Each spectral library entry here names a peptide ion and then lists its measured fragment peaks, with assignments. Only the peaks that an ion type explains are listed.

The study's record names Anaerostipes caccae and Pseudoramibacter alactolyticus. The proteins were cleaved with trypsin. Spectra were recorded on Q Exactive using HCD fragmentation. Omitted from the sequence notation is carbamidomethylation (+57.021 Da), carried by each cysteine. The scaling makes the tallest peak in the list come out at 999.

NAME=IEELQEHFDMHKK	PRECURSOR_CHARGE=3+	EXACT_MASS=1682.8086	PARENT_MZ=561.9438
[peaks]
	120.081; 296 [imm F]
	129.102; 820 [y1-18]
	130.086; 286 [y1-17]
	147.112; 407 [y1]
	215.139; 999 [a2]
	242.149; 189 [internal LQ]
	243.133; 501 [b2]
	259.092; 200 [internal EE]
	275.207; 300 [y2]
	354.164; 135 [b3-18]
	543.306; 221 [y4]
	591.286; 140 [y9-18^2]
	656.829; 300 [y10^2]
	712.347; 430 [y11-18^2]
	712.838; 351 [y11-17^2]
	721.351; 499 [y11^2]
	776.868; 309 [y12-18^2]
	785.876; 866 [y12^2]
	805.403; 193 [y6]
	942.451; 272 [y7]
	1071.503; 330 [y8]
Certainty: very high

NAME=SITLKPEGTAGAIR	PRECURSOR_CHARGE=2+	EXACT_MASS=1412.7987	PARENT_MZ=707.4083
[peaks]
	173.129; 144 [a2]
	175.119; 108 [y1]
	187.145; 46 [internal IT-28]
	197.130; 29 [internal IT-18]
	201.124; 169 [b2]
	215.140; 36 [internal IT]
	242.187; 105 [internal LK]
	284.161; 220 [b3-18]
	302.172; 276 [b3]
	397.246; 99 [b4-18]
	436.233; 32 [y9^2]
	500.286; 73 [y10^2]
	607.349; 38 [y12^2]
	645.367; 59 [y7]
	774.409; 35 [y8]
	853.450; 27 [y9-18]
	854.433; 39 [y9-17]
	871.465; 999 [y9]
	999.558; 141 [y10]
	1112.640; 31 [y11]
Certainty: very high

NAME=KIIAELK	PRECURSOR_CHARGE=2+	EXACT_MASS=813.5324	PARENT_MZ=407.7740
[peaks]
	84.045; 47 [imm E-18]
	84.081; 999 [imm K-17]
	86.097; 635 [imm L/I]
	101.108; 82 [a1]
	102.055; 27 [imm E]
	129.102; 740 [y1-18]
	130.086; 118 [y1-17]
	147.113; 197 [y1]
	214.191; 29 [a2]
	225.159; 47 [b2-17]
	242.186; 52 [b2]
	260.196; 187 [y2]
	314.171; 99 [internal IAE]
	371.227; 27 [y3-18]
	389.238; 32 [y3]
	399.260; 45 [prec-17^2]
	427.257; 50 [internal IIAE]
	460.276; 82 [y4]
	573.359; 177 [y5]
	686.442; 84 [y6]
Certainty: very high